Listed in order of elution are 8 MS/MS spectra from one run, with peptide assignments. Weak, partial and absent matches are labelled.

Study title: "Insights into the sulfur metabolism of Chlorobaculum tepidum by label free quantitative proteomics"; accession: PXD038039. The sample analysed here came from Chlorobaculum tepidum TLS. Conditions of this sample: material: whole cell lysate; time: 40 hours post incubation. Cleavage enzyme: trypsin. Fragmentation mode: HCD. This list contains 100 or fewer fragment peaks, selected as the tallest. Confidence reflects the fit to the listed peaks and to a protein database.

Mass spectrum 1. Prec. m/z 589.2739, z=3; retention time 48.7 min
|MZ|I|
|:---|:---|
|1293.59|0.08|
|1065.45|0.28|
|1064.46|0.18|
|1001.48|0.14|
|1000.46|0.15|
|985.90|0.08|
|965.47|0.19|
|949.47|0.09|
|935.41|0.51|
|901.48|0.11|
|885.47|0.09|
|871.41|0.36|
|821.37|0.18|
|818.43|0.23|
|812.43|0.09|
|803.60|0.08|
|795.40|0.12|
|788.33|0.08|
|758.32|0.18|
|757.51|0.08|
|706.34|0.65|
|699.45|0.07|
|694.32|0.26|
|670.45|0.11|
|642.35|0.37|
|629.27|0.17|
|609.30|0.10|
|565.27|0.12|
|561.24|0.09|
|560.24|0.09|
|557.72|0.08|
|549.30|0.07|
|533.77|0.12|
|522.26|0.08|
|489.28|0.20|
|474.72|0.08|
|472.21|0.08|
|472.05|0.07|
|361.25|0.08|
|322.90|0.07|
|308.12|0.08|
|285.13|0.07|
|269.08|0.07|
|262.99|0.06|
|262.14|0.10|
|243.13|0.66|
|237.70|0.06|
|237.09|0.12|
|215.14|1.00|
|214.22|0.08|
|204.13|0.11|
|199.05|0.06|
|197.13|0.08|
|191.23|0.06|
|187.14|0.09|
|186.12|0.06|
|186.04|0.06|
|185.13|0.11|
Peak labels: -
Candidate sequences: no confident match
Several fragments fit a peptide of similar m/z: IENDPSM[Oxidation]LDK, charge 2, m/z 589.27; its peaks: b2 243.13, y2 262.14, b4 472.21, y4 522.26, y6 706.34, y7 821.37, y8 935.41, y9 1064.46

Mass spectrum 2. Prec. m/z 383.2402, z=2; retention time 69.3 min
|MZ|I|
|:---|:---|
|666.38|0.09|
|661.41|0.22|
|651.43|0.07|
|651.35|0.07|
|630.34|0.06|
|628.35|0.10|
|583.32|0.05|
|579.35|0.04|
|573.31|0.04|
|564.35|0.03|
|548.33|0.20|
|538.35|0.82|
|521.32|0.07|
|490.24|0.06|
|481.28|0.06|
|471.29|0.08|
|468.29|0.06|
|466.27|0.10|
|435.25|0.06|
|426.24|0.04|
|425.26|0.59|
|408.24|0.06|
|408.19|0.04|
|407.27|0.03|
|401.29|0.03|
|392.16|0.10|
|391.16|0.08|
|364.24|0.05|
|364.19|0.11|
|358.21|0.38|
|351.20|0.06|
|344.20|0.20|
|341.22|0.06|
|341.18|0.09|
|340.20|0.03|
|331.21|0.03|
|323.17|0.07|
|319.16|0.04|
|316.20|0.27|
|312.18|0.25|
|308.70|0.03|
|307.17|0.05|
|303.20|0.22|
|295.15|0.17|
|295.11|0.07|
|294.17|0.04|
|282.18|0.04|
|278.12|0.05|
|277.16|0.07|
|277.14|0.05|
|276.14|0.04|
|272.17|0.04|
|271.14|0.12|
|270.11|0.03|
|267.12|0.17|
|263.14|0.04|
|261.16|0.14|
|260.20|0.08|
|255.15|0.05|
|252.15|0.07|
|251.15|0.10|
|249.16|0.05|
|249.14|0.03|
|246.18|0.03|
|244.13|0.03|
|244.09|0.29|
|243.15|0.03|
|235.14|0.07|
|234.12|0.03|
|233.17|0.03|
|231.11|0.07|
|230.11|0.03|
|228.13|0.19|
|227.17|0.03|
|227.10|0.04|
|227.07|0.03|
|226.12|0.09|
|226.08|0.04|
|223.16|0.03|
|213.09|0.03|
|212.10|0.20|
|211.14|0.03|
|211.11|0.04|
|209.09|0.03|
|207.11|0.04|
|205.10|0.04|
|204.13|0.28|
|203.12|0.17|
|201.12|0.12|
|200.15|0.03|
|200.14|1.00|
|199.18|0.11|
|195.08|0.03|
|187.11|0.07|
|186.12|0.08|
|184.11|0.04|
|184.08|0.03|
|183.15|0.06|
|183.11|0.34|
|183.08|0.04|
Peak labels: -
Candidate sequences: not identified

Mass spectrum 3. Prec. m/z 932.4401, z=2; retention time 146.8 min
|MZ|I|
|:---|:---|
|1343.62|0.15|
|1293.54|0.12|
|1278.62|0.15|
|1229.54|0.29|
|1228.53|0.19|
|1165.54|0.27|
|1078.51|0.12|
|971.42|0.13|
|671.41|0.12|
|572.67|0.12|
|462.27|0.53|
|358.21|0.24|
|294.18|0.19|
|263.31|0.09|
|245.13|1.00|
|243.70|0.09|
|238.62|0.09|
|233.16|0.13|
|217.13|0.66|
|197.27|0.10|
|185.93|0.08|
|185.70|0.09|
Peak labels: -
Candidate sequences: unknown

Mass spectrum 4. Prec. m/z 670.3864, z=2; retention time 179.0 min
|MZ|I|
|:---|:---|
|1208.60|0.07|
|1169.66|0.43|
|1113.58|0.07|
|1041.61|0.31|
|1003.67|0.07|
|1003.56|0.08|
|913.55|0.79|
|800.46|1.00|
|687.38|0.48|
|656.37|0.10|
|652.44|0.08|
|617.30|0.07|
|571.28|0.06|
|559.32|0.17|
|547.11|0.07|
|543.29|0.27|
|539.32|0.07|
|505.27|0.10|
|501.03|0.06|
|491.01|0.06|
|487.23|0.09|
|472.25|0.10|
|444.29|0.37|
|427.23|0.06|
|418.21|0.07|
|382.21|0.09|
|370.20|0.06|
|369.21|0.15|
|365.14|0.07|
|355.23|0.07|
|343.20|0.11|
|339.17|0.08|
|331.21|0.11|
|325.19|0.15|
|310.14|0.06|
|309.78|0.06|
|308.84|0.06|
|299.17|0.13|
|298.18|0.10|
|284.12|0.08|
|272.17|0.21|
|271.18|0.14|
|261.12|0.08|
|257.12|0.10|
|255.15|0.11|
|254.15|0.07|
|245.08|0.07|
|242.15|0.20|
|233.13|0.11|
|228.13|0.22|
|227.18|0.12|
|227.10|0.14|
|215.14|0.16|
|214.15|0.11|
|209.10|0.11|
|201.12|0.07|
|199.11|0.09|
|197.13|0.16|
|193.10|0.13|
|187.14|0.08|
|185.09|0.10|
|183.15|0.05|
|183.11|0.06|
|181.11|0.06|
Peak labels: -
Candidate sequences: no peptide assigned

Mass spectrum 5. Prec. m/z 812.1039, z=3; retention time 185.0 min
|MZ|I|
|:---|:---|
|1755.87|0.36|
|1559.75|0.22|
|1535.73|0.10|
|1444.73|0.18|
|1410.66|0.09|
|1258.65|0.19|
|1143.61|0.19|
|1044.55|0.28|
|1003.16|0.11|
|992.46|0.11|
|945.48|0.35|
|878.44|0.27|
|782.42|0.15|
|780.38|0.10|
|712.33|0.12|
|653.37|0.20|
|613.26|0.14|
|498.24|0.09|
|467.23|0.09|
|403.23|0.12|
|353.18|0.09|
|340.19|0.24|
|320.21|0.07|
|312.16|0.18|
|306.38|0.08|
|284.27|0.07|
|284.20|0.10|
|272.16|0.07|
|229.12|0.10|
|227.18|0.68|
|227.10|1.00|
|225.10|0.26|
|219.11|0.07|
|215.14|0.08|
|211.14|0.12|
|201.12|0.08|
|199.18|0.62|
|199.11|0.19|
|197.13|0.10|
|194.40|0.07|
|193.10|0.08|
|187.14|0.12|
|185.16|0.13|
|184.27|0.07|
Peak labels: -
Candidate sequences: unassigned

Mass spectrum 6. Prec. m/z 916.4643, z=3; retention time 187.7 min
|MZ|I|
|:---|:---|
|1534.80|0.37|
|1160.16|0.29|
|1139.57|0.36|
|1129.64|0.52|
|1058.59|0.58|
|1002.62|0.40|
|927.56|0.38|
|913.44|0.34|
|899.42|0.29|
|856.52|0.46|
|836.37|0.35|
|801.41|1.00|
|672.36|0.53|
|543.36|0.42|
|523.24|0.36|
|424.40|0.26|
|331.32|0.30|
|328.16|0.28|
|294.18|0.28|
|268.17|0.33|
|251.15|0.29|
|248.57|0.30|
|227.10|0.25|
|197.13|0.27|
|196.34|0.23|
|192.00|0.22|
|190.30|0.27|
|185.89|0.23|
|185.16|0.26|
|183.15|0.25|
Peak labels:
  543.36 y5
  856.52 y8 +ALE
  927.56 y9 +A
  1058.59 y10 +M
  1129.64 y11 +A
Candidate sequences:
- QALGQYMSSPVEAGQAAMAALEGIVVR | 0.60

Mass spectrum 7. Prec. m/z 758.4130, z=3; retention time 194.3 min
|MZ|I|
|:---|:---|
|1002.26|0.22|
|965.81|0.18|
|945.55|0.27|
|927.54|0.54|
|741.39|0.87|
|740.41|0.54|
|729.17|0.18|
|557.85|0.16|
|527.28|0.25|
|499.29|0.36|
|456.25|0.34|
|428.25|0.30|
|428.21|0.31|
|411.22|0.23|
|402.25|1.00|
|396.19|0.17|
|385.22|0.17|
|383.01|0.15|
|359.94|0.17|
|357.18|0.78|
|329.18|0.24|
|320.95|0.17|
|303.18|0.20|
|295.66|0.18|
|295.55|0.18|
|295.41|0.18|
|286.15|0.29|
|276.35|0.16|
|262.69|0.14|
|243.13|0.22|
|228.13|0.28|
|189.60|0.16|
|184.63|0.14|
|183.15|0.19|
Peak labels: -
Candidate sequences: none found

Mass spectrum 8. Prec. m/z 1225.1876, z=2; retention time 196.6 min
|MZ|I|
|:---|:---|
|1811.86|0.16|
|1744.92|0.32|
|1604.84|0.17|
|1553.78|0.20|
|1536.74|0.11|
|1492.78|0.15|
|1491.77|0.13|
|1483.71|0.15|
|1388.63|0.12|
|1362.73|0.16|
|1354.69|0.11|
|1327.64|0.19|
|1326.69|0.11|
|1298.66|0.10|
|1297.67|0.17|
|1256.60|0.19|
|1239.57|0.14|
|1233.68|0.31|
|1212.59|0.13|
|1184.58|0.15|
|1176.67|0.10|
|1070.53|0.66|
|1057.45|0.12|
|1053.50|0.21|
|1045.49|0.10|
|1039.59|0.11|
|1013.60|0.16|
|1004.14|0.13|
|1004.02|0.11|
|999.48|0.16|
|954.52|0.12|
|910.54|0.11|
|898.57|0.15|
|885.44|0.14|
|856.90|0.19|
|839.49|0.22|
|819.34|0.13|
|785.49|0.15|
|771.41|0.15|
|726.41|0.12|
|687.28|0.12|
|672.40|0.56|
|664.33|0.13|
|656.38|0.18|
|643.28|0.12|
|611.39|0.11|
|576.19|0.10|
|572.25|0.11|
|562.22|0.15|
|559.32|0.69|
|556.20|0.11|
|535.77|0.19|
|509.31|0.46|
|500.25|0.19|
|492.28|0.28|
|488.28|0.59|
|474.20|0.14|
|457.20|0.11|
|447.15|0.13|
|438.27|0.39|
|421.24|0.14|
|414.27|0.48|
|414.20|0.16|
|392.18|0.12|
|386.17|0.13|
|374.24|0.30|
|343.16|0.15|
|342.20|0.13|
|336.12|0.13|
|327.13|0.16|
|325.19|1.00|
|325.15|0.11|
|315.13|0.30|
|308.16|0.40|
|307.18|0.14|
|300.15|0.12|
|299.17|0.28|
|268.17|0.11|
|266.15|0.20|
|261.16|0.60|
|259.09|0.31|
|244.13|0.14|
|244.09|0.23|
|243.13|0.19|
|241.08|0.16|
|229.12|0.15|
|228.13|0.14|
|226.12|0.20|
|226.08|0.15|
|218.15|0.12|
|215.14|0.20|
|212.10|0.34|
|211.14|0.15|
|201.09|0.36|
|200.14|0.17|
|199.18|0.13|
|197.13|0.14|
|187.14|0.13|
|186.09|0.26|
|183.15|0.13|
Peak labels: -
Candidate sequences: no confident match